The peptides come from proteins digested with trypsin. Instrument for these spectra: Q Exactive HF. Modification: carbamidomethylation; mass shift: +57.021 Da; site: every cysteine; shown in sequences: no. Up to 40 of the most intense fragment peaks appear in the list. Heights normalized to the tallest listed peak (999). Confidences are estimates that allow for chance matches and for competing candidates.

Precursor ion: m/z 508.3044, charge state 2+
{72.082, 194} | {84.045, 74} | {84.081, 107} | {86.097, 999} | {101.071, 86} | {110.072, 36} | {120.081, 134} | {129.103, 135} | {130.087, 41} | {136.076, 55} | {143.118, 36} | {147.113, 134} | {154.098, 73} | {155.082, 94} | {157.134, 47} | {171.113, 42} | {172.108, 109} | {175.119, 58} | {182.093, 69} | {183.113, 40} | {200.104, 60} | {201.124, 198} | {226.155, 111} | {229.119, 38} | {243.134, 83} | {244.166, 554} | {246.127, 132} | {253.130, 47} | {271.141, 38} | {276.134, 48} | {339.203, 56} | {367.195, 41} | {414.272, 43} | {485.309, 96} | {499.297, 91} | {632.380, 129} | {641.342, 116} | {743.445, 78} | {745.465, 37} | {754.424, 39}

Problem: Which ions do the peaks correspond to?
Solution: y1 +K = 147.113; y2 +P = 244.166; y4 +GL = 414.272; y5 +A = 485.309; y6 +F = 632.380; y7 +I = 745.465; b2 +QA = 200.104; b3 +A = 271.141; y1-H2O = 129.103; y1-NH3 = 130.087; y2-H2O = 226.155; b2-H2O = 182.093; b3-H2O = 253.130; b4-NH3 = 367.195; b7-H2O = 641.342; b8-H2O = 754.424; a1 = 101.071; a2 = 172.108; precursor-H2O^2 = 499.297; internal GL-CO = 143.118; internal GL = 171.113; internal FAG = 276.134; internal AGLP = 339.203; Q-NH3 immonium = 84.045; K-NH3 immonium = 84.081; L/I immonium = 86.097; F immonium = 120.081

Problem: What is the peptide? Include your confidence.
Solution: QAAIFAGLPK (confidence 0.99)

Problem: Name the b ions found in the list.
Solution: b2 and b3.

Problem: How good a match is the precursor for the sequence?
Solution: Theory gives m/z 508.3004; the error is then +7.9 ppm.